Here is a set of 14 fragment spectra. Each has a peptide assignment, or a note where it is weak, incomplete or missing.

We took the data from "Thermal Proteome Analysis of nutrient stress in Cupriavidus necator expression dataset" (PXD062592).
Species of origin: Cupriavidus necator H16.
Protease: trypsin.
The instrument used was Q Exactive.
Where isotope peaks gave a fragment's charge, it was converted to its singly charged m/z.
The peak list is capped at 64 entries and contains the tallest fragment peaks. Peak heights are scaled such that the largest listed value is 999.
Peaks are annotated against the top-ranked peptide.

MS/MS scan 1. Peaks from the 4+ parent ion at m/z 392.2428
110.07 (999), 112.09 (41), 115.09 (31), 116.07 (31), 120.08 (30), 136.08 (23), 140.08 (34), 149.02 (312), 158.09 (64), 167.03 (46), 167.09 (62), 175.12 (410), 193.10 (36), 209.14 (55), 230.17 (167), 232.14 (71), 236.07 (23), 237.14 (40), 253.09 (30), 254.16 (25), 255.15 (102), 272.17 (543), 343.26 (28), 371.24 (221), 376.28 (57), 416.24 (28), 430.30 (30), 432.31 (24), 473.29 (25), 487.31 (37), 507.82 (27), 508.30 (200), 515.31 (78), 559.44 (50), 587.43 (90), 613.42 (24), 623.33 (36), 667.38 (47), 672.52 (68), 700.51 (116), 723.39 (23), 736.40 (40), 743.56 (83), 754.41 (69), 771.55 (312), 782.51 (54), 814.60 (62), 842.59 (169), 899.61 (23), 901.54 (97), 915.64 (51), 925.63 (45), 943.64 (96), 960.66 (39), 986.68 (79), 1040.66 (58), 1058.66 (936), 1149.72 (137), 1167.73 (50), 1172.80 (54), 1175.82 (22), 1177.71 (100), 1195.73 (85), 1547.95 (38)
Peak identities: {"110.07": "immonium H", "1058.66": "b6", "272.17": "y2", "175.12": "y1", "771.55": "b3", "371.24": "y3", "508.30": "y4", "842.59": "b4", "230.17": "tag ion", "700.51": "b2", "255.15": "y2-NH3", "1177.71": "b7-H2O", "943.64": "b5", "587.43": "b1", "1195.73": "b7", "743.56": "a3", "672.52": "a2", "158.09": "y1-NH3", "814.60": "a4", "1040.66": "b6-H2O", "209.14": "HV-CO internal", "915.64": "a5", "1167.73": "a7", "559.44": "a1", "925.63": "b5-H2O", "112.09": "immonium R-NH3", "237.14": "HV internal", "623.33": "y5", "253.09": "DH internal", "254.16": "y2-H2O"}
Peptide call: (tmt)-K(tmt)LAATDHVPR 0.98
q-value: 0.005 | Source protein: DUF3106 domain-containing protein (H16_A1032, Q0KCU7)

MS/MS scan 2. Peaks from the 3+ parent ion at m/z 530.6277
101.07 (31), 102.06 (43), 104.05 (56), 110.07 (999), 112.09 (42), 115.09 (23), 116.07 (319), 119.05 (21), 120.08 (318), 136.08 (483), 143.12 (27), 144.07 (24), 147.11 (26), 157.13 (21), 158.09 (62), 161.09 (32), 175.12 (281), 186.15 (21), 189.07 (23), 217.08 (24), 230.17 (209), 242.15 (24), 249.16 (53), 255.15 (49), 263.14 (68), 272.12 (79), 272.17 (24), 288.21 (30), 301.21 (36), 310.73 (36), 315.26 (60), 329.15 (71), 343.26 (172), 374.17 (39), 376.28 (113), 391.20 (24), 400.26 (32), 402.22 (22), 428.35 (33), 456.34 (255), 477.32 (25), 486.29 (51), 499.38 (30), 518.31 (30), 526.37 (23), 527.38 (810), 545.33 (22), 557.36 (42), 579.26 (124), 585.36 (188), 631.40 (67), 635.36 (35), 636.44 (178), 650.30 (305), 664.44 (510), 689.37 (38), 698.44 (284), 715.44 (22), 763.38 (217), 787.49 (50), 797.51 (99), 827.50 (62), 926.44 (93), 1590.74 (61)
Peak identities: {"110.07": "immonium H", "527.38": "b3", "664.44": "b4", "136.08": "immonium Y", "650.30": "y6", "175.12": "y1", "456.34": "b2", "763.38": "y7", "230.17": "tag ion", "636.44": "a4", "343.26": "b1", "579.26": "y5", "926.44": "y8", "827.50": "b5", "158.09": "y1-NH3", "315.26": "a1", "104.05": "immonium M", "112.09": "immonium R-NH3", "374.17": "y3-NH3", "428.35": "a2", "499.38": "a3", "217.08": "TD internal", "242.15": "IAG internal", "391.20": "y3", "189.07": "GM internal"}
Peptide call: (tmt)-LIAHYIAGMTDR 0.99
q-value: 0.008 | Source protein: Deoxyguanosinetriphosphate triphosphohydrolase-like protein (dgt, Q0K670)

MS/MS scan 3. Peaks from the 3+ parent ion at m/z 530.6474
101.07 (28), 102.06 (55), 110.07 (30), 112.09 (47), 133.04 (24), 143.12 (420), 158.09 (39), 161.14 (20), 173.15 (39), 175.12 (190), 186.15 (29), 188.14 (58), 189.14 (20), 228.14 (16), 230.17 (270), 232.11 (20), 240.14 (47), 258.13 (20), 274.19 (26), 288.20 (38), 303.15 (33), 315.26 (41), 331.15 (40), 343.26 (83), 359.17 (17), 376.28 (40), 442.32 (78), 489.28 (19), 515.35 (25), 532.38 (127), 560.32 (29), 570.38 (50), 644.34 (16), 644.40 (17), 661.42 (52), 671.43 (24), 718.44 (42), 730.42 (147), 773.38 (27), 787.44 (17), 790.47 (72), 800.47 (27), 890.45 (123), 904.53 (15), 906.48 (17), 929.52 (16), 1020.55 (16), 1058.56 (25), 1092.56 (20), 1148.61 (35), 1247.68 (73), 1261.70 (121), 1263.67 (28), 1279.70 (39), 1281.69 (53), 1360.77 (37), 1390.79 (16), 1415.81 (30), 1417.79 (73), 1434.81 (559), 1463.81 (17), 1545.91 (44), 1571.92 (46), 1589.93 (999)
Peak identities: {"1589.93": "p", "230.17": "tag ion", "175.12": "y1", "532.38": "y2", "343.26": "b1", "442.32": "b2", "1247.68": "y8", "790.47": "y4", "102.06": "immonium E", "661.42": "y3", "570.38": "b3", "112.09": "immonium R-NH3", "315.26": "a1", "158.09": "y1-NH3", "1148.61": "y7", "1415.81": "b8", "101.07": "immonium Q", "800.47": "b5", "1058.56": "b7", "515.35": "y2-NH3", "671.43": "b4", "644.40": "y3-NH3", "929.52": "b6", "1020.55": "y6"}
Peptide call: (tmt)-LVQTEEEK(tmt)R 0.99
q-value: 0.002 | Source protein: ATP synthase gamma chain (atpG, Q0K5M6)

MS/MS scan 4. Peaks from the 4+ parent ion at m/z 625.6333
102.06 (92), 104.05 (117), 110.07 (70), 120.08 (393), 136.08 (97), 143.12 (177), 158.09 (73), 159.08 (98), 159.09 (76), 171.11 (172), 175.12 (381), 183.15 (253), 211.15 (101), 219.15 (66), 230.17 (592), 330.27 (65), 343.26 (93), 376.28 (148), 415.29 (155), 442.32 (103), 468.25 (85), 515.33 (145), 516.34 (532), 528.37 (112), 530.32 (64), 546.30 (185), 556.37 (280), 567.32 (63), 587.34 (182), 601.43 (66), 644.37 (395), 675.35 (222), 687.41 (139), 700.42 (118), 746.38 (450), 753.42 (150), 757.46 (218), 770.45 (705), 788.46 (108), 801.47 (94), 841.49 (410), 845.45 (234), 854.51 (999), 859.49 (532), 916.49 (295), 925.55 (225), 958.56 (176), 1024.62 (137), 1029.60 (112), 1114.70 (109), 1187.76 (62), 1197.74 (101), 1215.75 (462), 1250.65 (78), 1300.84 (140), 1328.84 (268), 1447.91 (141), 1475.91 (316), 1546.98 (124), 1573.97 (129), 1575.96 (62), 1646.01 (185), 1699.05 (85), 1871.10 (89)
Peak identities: no assignments
Peptide call: no reliable match

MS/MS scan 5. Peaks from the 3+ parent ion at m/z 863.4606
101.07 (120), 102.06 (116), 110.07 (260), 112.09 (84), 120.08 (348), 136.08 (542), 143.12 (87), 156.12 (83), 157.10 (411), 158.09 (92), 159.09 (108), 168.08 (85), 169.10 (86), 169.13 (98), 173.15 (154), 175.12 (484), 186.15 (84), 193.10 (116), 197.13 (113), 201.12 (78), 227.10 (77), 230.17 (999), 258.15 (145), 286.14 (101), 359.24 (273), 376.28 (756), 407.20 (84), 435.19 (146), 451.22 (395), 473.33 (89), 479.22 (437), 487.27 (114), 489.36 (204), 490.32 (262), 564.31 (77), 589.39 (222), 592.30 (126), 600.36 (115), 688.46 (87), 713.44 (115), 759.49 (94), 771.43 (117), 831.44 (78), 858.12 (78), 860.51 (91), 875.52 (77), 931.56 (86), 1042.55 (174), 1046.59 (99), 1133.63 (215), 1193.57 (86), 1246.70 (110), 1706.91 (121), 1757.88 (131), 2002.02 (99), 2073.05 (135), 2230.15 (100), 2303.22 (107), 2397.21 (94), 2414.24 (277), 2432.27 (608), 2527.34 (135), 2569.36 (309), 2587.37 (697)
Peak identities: no assignments
Peptide call: no peptide assigned

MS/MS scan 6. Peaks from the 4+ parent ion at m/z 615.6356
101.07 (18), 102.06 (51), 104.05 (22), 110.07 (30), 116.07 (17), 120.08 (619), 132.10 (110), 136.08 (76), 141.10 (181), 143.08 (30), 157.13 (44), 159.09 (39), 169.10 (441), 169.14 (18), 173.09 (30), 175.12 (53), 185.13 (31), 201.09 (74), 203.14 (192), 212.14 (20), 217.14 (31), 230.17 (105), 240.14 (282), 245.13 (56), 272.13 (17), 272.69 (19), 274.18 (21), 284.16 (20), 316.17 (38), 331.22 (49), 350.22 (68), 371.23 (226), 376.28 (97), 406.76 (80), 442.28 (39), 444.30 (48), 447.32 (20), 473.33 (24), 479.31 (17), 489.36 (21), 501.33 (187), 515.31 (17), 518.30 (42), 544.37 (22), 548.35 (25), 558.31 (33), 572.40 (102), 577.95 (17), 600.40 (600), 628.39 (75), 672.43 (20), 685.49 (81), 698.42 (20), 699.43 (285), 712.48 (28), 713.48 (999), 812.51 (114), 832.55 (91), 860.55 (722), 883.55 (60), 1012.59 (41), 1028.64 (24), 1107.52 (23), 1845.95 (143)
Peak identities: no assignments
Peptide call: unassigned

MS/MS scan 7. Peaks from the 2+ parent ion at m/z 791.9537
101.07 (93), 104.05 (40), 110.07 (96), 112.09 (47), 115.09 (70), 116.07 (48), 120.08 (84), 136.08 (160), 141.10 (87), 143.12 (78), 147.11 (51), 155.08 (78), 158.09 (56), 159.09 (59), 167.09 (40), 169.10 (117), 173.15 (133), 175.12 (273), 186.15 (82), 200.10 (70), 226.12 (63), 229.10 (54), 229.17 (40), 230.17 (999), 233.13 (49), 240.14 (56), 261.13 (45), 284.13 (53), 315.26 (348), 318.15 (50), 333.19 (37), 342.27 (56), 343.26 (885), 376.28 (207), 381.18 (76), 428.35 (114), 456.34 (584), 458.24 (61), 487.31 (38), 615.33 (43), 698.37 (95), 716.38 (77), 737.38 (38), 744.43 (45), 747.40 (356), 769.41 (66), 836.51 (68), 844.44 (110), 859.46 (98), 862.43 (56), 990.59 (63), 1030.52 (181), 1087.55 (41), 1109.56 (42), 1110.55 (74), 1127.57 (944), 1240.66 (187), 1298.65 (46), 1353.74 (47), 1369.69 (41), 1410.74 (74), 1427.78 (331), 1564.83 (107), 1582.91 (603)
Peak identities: {"230.17": "tag ion", "1127.57": "y11", "343.26": "b1", "1582.91": "p", "456.34": "b2", "747.40": "y7", "315.26": "a1", "175.12": "y1", "1240.66": "y12", "1030.52": "y10", "169.10": "PA internal", "428.35": "a2", "141.10": "PA-CO internal", "381.18": "PPAD internal", "1110.55": "y11-NH3", "836.51": "b6", "990.59": "b8-H2O", "158.09": "y1-NH3", "862.43": "y8", "284.13": "PAD internal", "112.09": "immonium R-NH3", "1109.56": "y11-H2O"}
Peptide call: (tmt)-LLPPADATALSER 0.95
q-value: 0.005 | Source protein: NAD-glutamate dehydrogenase (gudB, Q0KBX7)

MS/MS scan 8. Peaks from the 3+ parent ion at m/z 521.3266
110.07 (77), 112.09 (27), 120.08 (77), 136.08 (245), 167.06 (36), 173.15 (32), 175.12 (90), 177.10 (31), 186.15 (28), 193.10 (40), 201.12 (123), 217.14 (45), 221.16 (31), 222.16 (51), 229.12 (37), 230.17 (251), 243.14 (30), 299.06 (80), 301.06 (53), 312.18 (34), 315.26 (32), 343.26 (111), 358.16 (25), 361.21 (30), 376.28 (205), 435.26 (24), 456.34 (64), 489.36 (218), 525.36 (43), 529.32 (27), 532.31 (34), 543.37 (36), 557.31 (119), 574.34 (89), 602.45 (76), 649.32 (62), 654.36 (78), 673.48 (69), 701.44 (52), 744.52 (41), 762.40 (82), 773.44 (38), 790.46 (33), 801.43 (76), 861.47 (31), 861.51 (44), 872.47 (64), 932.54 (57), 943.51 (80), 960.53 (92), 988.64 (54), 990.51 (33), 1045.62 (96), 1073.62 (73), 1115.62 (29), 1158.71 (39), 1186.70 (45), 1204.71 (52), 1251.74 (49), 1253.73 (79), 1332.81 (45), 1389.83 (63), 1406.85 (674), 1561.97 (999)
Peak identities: {"1561.97": "p", "230.17": "tag ion", "489.36": "y2", "376.28": "y1", "557.31": "b3-NH3", "1045.62": "a8", "960.53": "b7", "574.34": "b3", "943.51": "b7-NH3", "654.36": "b4-NH3", "120.08": "immonium F", "602.45": "y3", "801.43": "b5-NH3", "1073.62": "b8", "673.48": "y4", "872.47": "b6-NH3", "932.54": "a7", "988.64": "y7", "1186.70": "b9", "744.52": "y5", "1158.71": "a9", "361.21": "b1", "112.09": "immonium R-NH3"}
Peptide call: (tmt)-MGRPFAAILK(tmt) 0.98
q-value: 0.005 | Source protein: DNA topoisomerase (topB, Q0K5G1)

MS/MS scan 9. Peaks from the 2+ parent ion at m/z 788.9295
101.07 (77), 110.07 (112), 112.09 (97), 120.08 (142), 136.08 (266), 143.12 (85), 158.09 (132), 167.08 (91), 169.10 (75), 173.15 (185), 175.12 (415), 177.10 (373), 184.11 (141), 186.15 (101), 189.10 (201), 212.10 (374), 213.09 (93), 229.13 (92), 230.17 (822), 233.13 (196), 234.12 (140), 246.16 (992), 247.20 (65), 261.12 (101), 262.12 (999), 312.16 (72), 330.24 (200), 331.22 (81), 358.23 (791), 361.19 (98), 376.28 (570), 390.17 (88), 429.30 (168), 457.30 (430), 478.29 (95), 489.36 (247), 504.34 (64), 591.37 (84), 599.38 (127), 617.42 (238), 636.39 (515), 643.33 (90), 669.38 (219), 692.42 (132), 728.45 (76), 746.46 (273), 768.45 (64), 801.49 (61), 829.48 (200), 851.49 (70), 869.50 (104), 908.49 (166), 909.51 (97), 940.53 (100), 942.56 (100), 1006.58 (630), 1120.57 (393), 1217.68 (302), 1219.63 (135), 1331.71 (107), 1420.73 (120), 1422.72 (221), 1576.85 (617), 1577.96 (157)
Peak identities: {"246.16": "y2", "230.17": "tag ion", "358.23": "b1", "457.30": "b2", "175.12": "y1", "1120.57": "y10", "136.08": "immonium Y", "669.38": "b4", "330.24": "a1", "429.30": "a2", "908.49": "y8", "1219.63": "y11", "158.09": "y1-NH3", "1331.71": "b10", "869.50": "b6", "940.53": "b7", "361.19": "y3", "112.09": "immonium R-NH3", "229.13": "y2-NH3", "101.07": "immonium Q", "312.16": "VPD internal", "851.49": "b6-H2O", "768.45": "b5"}
Peptide call: (tmt)-QVPDVTALYDAR 0.98
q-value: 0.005 | Source protein: ABC transporter permease (H16_A3022, Q0K7C4)

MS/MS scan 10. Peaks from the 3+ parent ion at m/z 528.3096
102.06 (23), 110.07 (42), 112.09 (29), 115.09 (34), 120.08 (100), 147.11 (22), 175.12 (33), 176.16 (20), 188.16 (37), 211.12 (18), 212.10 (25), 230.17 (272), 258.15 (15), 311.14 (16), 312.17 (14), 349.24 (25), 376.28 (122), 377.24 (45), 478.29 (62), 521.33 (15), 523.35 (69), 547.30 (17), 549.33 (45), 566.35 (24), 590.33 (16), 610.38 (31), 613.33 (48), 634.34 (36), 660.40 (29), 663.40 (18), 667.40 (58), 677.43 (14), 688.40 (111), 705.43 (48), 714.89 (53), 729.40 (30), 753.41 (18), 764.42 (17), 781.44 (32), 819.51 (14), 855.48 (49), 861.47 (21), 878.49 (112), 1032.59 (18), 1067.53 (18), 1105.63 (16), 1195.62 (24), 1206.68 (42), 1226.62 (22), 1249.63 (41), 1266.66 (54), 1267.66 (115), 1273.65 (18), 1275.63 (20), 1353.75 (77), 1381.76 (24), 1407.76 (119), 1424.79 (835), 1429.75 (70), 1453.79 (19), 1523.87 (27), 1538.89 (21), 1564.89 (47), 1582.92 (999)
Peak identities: {"1582.92": "p", "230.17": "tag ion", "376.28": "y1", "878.49": "y6", "688.40": "b4-NH3", "120.08": "immonium F", "523.35": "y2", "478.29": "b2", "667.40": "y4", "705.43": "b4", "377.24": "b1", "549.33": "b3", "1206.68": "y9", "781.44": "y5", "610.38": "y3", "112.09": "immonium R-NH3", "349.24": "a1", "861.47": "y6-NH3", "764.42": "y5-NH3", "1105.63": "y8", "521.33": "a3", "677.43": "a4"}
Peptide call: (tmt)-FTARPNGSFK(tmt) 0.99
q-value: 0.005 | Source protein: Large ribosomal subunit protein bL35 (rpmI, Q0KBZ1)

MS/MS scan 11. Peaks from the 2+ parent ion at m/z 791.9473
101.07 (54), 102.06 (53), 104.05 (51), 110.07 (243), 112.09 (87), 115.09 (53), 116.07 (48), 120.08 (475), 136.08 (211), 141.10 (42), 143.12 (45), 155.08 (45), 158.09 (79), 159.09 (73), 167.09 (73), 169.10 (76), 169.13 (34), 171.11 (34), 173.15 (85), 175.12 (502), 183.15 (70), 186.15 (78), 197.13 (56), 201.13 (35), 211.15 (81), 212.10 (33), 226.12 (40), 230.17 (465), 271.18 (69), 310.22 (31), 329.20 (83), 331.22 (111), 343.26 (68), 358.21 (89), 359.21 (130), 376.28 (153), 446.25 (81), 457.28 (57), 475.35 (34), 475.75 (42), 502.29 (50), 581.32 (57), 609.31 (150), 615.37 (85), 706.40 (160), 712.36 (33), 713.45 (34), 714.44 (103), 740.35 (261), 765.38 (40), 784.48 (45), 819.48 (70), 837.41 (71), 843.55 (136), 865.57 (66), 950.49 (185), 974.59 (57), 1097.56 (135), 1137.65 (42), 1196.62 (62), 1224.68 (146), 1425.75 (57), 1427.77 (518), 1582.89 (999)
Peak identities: {"1582.89": "p", "175.12": "y1", "120.08": "immonium F", "230.17": "tag ion", "740.35": "b4", "136.08": "immonium Y", "950.49": "b6", "609.31": "b3", "1224.68": "y10", "843.55": "y7", "1097.56": "b7", "359.21": "b1", "331.22": "a1", "358.21": "PLF internal", "112.09": "immonium R-NH3", "446.25": "b2", "158.09": "y1-NH3", "837.41": "b5", "271.18": "y2-NH3", "1196.62": "b8", "974.59": "y8", "457.28": "PLFV internal", "581.32": "a3", "102.06": "immonium E", "104.05": "immonium M", "1137.65": "y9", "712.36": "a4"}
Peptide call: (tmt)-ESYMPLFVVLR 0.99
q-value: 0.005 | Source protein: Acetoacetate--CoA ligase (H16_A2860, Q0K7T4)

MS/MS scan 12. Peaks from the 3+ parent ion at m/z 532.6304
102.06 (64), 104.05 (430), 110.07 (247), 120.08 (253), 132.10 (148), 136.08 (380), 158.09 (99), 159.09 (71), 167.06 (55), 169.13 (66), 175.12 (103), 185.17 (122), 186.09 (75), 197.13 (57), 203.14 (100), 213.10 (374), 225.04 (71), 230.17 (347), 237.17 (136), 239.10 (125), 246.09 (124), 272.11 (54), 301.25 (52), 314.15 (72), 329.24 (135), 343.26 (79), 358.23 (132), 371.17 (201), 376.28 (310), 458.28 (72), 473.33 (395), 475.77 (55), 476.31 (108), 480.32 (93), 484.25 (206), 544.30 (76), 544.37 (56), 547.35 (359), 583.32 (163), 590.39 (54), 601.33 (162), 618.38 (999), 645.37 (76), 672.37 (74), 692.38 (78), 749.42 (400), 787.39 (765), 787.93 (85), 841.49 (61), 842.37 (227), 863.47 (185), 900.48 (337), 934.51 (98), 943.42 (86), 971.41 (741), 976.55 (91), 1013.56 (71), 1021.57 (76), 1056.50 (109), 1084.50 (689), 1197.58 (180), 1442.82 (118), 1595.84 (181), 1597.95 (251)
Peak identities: no assignments
Peptide call: none found

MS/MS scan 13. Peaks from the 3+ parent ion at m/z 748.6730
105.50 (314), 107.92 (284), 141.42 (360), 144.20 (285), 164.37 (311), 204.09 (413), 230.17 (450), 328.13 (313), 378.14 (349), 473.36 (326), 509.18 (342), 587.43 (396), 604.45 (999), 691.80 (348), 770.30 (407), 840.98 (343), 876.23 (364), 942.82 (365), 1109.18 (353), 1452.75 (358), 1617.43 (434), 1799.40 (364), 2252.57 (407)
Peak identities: {"230.17": "tag ion", "587.43": "b1"}
Peptide call: (tmt)-K(tmt)C(cam)LDC(cam)PEDC(cam)ESGC(cam)R 0.50

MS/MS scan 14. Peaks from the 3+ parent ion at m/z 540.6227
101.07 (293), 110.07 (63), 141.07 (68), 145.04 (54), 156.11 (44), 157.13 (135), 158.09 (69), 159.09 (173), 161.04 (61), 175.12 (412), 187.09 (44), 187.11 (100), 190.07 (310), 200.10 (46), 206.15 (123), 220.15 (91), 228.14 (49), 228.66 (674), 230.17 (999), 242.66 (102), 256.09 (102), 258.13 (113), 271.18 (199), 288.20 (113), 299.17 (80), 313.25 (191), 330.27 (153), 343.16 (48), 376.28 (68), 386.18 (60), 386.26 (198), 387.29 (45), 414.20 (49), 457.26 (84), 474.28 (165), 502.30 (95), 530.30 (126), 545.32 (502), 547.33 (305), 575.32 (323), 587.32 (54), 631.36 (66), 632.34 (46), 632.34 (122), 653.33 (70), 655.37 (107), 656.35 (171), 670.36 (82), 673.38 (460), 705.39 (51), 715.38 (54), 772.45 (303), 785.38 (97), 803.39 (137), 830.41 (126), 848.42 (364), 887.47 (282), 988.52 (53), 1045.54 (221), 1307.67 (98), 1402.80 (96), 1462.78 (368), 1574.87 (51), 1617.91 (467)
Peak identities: no assignments
Peptide call: unknown